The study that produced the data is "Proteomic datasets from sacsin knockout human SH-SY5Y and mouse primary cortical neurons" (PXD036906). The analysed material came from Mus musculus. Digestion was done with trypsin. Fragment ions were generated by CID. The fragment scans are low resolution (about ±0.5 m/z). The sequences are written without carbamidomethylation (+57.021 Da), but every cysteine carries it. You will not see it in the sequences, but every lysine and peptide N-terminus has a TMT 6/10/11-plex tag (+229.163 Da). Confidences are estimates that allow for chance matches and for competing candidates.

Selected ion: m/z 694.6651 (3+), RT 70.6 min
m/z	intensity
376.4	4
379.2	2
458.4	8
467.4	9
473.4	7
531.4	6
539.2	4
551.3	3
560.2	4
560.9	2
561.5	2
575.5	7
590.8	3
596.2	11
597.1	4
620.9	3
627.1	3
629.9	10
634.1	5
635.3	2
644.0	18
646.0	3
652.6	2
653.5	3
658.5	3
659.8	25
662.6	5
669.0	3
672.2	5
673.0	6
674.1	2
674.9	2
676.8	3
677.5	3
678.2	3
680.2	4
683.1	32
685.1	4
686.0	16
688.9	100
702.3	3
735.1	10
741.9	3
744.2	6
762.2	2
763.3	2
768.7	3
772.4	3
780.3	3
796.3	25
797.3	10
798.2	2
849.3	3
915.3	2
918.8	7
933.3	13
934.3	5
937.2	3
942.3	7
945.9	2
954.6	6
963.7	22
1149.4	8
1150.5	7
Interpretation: EFQQSNWHTVGCGFR
Reliability: 0.99
Close rivals: none in contention
Elemental formula: C89[13C]4H133N26[15N]O26S | Mass error: -0.3 ppm | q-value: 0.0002 | Protein: Methionine adenosyltransferase 2 subunit beta (Mat2b, Q99LB6) | Taxon: Mus musculus | Order not fixed by the main ion series: E1-Q4, T9-V10, G13-R15
Peaks accounted for:
y3: 379.2
y8²⁺: 467.4
y4: 539.2
y9²⁺: 560.2
y5: 596.2
y5+i: 597.1
b8²⁺: 644.0
y6-NH3: 678.2
p-H2O³⁺: 688.9
b10-H2O²⁺ or b10-NH3²⁺: 735.1
b4: 762.2
b11²⁺: 772.4
y7: 796.3
y7+i: 797.3
b5: 849.3
y8: 933.3
y8+i: 934.3
b7: 1149.4
b7+i: 1150.5